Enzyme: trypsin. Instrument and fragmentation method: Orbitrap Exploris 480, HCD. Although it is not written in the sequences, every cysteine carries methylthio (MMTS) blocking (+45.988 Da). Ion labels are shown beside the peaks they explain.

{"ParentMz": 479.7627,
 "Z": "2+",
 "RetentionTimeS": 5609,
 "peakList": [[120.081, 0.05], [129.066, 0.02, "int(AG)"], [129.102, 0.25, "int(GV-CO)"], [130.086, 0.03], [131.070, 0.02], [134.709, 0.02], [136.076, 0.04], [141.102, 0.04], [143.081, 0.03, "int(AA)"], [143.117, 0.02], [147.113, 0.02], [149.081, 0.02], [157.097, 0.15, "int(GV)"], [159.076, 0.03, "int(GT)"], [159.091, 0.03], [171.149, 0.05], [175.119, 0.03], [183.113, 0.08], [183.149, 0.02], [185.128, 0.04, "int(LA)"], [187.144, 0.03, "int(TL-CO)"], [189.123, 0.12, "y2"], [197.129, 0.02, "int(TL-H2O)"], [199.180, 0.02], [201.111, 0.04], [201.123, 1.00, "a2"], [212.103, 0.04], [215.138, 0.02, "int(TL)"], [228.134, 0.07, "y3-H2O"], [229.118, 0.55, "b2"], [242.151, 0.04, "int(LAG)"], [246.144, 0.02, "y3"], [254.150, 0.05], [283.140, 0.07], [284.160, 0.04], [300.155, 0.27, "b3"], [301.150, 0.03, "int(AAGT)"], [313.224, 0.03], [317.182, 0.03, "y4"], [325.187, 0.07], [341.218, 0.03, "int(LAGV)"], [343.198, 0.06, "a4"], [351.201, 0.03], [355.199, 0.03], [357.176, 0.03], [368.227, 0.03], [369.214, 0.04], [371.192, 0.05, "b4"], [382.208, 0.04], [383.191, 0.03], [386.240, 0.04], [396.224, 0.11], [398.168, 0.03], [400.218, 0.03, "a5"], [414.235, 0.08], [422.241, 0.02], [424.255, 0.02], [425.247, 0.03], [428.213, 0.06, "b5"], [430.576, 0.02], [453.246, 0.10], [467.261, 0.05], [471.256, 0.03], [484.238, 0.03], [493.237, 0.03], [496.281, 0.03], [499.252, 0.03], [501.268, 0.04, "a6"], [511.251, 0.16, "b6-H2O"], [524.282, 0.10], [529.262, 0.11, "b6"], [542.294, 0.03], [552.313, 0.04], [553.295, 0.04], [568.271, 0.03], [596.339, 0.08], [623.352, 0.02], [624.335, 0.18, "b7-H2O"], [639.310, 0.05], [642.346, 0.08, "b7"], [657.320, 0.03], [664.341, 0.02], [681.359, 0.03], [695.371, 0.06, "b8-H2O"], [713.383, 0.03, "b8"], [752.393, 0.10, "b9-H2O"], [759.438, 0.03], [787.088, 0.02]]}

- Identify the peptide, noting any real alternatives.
  DLAAGTLAGVA, probability 0.99

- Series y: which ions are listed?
  y2, y3 and y4.

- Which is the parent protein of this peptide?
  Mitochondrial carnitine/acylcarnitine carrier-like protein (Mp_7g16920, A0AAF6C0K1), residues 7 to 17 (not unique: other genes encoding it, 1).